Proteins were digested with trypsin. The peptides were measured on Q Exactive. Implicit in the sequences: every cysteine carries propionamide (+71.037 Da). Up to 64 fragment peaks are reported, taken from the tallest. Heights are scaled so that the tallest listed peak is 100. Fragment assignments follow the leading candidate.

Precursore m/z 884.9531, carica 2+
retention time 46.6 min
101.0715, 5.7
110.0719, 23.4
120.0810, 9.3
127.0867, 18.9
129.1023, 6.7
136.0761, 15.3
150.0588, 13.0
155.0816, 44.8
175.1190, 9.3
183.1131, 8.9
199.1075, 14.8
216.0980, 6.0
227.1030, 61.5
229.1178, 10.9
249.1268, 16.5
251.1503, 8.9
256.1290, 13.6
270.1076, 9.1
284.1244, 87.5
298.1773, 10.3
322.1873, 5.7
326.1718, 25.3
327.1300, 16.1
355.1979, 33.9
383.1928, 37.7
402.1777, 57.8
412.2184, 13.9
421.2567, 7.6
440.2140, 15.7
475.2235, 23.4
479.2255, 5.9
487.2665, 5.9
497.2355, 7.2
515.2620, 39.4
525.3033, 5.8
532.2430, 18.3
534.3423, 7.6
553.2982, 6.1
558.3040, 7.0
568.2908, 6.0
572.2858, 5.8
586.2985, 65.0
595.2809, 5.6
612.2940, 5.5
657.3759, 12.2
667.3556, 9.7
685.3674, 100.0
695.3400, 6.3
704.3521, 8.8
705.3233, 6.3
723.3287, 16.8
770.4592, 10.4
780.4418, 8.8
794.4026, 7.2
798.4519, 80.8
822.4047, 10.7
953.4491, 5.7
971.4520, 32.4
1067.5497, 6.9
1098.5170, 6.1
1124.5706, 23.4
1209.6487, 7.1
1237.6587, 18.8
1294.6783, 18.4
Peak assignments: y1 +M = 150.0588; y2 +V = 249.1268; y4 +PE = 475.2235; y5 +G = 532.2430; y10 = 971.4520; b3 +TYH = 402.1777; b4 +I = 515.2620; b5 +A = 586.2985; b6 +V = 685.3674; b7 +L = 798.4519; b10 +PGD = 1067.5497; b11 +G = 1124.5706; b12 +I = 1237.6587; b13 +G = 1294.6783; y10-H2O = 953.4491; b5-H2O = 568.2908; b6-H2O = 667.3556; b7-H2O = 780.4418; a4 = 487.2665; a5 = 558.3040; a6 = 657.3759; a7 = 770.4592; int. PG-CO = 127.0867; int. PG = 155.0816; int. PE-CO = 199.1075; int. PE = 227.1030; int. EV = 229.1178; int. HI = 251.1503; int. PGD = 270.1076; int. GPE = 284.1244; int. HIA = 322.1873; int. PEV = 326.1718; int. PGDG = 327.1300; int. LPGD = 383.1928; int. HIAV = 421.2567; int. PGDGI = 440.2140; int. PGDGIG = 497.2355; imm H = 110.0719; imm Y = 136.0761
Putative IDs:
1. TYHIAVLPGDGIGPEVM, secure
Elemental formula: C80H125N19O24S | Monoisotopic mass: 1767.8866 Da | Error: +2.9 ppm | Matched intensity: 81% | Precursor neutral mass: 1767.892 Da | Termini: one end was not made by the enzyme | Order taken from the database: T1-H3, P8-D10, P14-E15